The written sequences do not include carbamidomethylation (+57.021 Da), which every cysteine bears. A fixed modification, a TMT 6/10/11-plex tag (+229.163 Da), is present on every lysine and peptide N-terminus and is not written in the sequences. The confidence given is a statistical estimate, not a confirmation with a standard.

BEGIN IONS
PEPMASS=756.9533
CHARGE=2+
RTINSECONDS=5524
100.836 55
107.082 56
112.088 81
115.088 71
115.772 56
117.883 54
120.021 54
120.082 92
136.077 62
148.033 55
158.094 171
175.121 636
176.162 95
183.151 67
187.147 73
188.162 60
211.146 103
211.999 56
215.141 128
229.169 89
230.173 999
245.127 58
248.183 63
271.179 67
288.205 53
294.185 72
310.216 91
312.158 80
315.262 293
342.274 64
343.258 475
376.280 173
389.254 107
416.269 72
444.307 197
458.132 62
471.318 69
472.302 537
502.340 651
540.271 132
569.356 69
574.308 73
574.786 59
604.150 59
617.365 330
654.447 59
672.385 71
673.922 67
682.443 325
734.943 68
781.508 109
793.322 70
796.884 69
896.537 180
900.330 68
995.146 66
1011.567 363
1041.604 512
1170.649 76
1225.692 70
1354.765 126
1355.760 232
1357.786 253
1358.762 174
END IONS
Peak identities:
112.088,immonium R-NH3
158.094,y1-NH3
175.121,y1
183.151,int(PL-CO)
187.147,int(LT-CO)
211.146,int(PL)
215.141,int(LT)
230.173,intact tag
271.179,y2-NH3
288.205,y2
310.216,int(PLV)
315.262,a1
343.258,b1
389.254,y3
444.307,a2
472.302,b2
502.340,y4
540.271,int(PLVDD)
569.356,b3
617.365,y5
654.447,a4
682.443,b4
781.508,b5
896.537,b6
1011.567,b7
1041.604,y9
1170.649,y10
1225.692,b9
Candidate sequences:
* LEPLVDDLTLR (prob. 99%)
Molecular formula: C65[13C]4H118N15[15N]O21; Calculated monoisotopic mass: 1511.8762 Da; Matched intensity: 70%; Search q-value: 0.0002; Protein: Isoform 2 of Inhibitor of nuclear factor kappa-B kinase-interacting protein (Ikbip, Q9DBZ1-2); Measured neutral mass: 1511.892 Da

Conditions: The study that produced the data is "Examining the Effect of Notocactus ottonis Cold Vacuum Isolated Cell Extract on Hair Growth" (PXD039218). Sample details: organism: Mus musculus; material: skin; treatment: vehicle (propylene glycol, ethanol, water); time: 1 week; fraction: 4. Proteins were digested with trypsin. Instrument: Q Exactive, HCD.